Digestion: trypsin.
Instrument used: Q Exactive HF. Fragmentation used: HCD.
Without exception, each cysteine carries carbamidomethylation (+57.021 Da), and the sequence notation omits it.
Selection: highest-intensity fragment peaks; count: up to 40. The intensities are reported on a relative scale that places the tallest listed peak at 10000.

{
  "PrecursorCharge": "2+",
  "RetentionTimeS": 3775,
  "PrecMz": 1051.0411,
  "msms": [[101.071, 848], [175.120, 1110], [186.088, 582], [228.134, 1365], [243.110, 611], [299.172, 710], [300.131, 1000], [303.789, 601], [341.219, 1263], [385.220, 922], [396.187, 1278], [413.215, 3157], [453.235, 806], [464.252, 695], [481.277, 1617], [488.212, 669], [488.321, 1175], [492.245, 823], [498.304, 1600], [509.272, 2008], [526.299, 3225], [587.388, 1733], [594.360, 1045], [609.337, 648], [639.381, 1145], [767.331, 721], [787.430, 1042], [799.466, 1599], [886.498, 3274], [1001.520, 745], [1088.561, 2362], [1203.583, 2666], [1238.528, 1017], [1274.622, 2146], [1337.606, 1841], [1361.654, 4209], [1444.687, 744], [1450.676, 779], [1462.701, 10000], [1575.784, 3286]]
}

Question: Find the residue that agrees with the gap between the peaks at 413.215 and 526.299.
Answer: For a gap of 113.084, the match is leucine or isoleucine (L/I), with residue mass 113.084.

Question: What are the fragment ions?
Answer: 1462.701 is y14, 1361.654 is y13, 1575.784 is y15, 886.498 is y8, 526.299 is b5, 413.215 is b4, 1203.583 is y11, 1088.561 is y10, 1274.622 is y12, 509.272 is b5-NH3, 587.388 is y5, 498.304 is a5, 799.466 is y7, 228.134 is internal-NL, 396.187 is b4-NH3, 341.219 is internal-NLI, 488.321 is y4, 639.381 is b6, 175.120 is y1, 300.131 is internal-GQN, 385.220 is a4, 101.071 is Q immonium, 1001.520 is y9, 1444.687 is y14-H2O, 299.172 is b3, 243.110 is internal-QN, 186.088 is internal-GQ

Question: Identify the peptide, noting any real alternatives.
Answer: IGQNLITSADSDSPDVSLLR (prob. 99%)

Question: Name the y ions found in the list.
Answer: y1, y4, y5, y7, y8, y9, y10, y11, y12, y13, y14 and y15.

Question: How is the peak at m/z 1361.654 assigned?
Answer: The ion observed at m/z 1361.654 is y13. It represents the last 13 residues (SADSDSPDVSLLR), charge 1+.

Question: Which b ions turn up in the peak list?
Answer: b3, b4, b5 and b6.

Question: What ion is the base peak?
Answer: m/z 1462.701 is labelled y14, which refers to the last 14 residues (TSADSDSPDVSLLR), charge 1+.